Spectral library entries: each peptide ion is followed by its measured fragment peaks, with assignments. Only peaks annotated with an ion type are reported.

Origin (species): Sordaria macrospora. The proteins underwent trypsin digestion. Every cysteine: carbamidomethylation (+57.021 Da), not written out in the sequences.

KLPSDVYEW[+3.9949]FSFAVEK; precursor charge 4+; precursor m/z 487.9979
[541.30, 100] = b5; [300.12, 48] = PSD internal; [827.43, 41] = y7; [446.26, 38] = y4; [680.36, 38] = y6; [593.33, 28] = y5;
[640.37, 23] = b6; [399.19, 21] = PSDV internal; [375.22, 21] = y3; [258.14, 20] = y2-H2O; [276.15, 20] = y2; [1017.50, 18] = y8;
[147.11, 13] = y1; [282.11, 13] = PSD-H2O internal; [524.27, 9] = b5-NH3; [242.18, 8] = b2; [803.43, 8] = b7; [306.15, 7] = SFA internal;
[483.19, 6] = YEW[+3.9949] internal; [1146.53, 6] = y9; [623.34, 5] = b6-NH3; [408.26, 5] = b4-H2O; [612.37, 4] = a6
Confidence: 90%

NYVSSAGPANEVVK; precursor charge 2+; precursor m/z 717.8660
[250.12, 100] = a2; [278.11, 70] = b2; [377.18, 59] = b3; [813.45, 49] = y8; [1058.55, 35] = y11; [756.43, 25] = y7;
[136.08, 20] = Y immonium; [884.48, 20] = y9; [360.16, 12] = b3-NH3; [971.51, 10] = y10; [147.11, 9] = y1; [1157.62, 8] = y12;
[359.17, 8] = b3-H2O; [551.24, 8] = b5; [129.10, 8] = y1-H2O; [511.25, 6] = PANEV internal; [412.18, 5] = PANE internal; [588.33, 4] = y5;
[187.11, 4] = VS internal; [447.19, 4] = b4-NH3; [175.07, 3] = SS internal; [261.09, 3] = b2-NH3; [244.09, 3] = NE internal; [343.16, 3] = NEV internal;
[1041.52, 3] = y11-NH3; [246.18, 3] = y2; [622.28, 3] = b6; [130.09, 3] = y1-NH3; [345.25, 3] = y3; [464.21, 2] = b4;
[610.32, 2] = PANEVV internal; [283.14, 2] = PAN internal; [226.12, 2] = AGP internal; [533.23, 2] = b5-H2O; [954.49, 2] = y10-NH3; [474.29, 2] = y4
Confidence: 99%